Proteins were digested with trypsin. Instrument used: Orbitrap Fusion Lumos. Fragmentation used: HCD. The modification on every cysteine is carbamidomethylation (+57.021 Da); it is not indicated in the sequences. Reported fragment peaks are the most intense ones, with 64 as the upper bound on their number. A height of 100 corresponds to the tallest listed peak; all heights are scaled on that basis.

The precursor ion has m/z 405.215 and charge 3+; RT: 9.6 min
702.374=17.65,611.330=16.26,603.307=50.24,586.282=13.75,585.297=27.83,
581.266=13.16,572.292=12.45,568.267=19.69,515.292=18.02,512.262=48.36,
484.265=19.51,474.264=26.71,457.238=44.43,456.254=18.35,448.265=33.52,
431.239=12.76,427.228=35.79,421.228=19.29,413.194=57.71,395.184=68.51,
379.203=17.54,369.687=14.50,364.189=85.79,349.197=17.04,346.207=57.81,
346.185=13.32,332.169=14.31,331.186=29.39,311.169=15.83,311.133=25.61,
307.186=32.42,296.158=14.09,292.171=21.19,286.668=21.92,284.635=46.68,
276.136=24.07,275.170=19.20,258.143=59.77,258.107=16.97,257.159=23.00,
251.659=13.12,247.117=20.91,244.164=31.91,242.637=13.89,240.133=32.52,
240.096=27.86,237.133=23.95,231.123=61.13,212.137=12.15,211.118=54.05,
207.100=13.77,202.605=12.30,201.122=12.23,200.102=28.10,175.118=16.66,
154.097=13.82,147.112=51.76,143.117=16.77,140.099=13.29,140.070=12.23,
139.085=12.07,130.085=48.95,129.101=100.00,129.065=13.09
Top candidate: M[Oxidation]KHVVEQAQK
Posterior probability: 99%
Mods: oxidation on M1
Chemical formula: C51H88N16O16S
Share of listed intensity explained: 48%
Cleavages seen: 8 of 9
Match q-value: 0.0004
Precursor neutral mass: 1212.623 Da
Order not shown by the fragments: M1-K2
Assigned peaks: y1 at 147.112 | y2 at 275.170 | y3 at 346.207 | y4 at 474.264 | y5 at 603.307 | y6 at 702.374 | b2 at 276.136 | b3 at 413.194 | b3++ at 207.100 | b4 at 512.262 | b5 at 611.330 | y1-H2O at 129.101 | y1-NH3 at 130.085 | y2-H2O at 257.159 | y2-NH3 at 258.143 | y4-H2O at 456.254 | y4-NH3 at 457.238 | y5-H2O at 585.297 | y5-NH3 at 586.282 | b2-CH4SO at 212.137 | b3-CH4SO at 349.197 | b3-H2O at 395.184 | b4-CH4SO at 448.265 | a4 at 484.265